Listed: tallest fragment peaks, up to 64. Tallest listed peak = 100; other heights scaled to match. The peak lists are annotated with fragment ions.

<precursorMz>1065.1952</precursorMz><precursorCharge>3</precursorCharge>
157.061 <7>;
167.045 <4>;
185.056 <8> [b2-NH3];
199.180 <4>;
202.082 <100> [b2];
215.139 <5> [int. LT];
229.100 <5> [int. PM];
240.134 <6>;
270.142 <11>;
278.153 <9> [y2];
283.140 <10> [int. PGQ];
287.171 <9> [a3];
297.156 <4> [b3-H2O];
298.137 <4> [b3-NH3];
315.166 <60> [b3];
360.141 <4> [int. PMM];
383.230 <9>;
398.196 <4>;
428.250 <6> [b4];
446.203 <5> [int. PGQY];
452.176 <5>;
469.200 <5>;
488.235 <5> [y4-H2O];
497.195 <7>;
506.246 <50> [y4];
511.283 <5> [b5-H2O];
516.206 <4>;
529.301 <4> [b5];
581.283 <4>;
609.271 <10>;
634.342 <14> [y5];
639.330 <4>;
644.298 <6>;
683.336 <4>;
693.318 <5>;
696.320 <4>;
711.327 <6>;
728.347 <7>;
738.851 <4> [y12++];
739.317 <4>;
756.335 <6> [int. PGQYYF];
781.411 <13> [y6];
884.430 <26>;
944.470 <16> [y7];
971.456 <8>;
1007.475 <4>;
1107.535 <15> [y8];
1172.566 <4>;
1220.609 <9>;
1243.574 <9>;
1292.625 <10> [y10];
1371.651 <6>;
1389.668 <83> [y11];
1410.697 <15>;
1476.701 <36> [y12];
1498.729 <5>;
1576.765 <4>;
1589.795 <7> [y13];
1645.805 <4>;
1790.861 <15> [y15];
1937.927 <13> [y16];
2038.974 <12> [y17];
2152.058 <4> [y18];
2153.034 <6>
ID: SNLLTQDNGVLTFSNLSPGQYYFKPMMK
Conf.: secure
Other contenders: none
Modifications: none; Chemical formula: C144H221N35O43S2; Mass error: +0.4 ppm; Intensity explained: 71%; Backbone bonds with an ion: 18 of 27; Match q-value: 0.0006; Source protein: Nodal modulator 1 (LOC100752363, A0A3L7HFY2); Protein positions: 899-926; Organism: Cricetulus griseus; Measured neutral mass: 3192.564 Da; Residues whose order the peaks leave open: S1-N2, Q6-V10, S14-N15, G19-Q20, P25-M26, M27-K28

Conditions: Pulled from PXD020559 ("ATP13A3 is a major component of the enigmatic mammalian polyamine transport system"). Species of origin: Cricetulus griseus. Sample details: strain: CHO cells; material: cells; extract: membrane fraction. Peptides were generated by digestion with trypsin. The experiment used Q Exactive HF as its mass spectrometer. These are deconvoluted peaks, so an ion of higher charge, the precursor included, can appear at its 1+ m/z.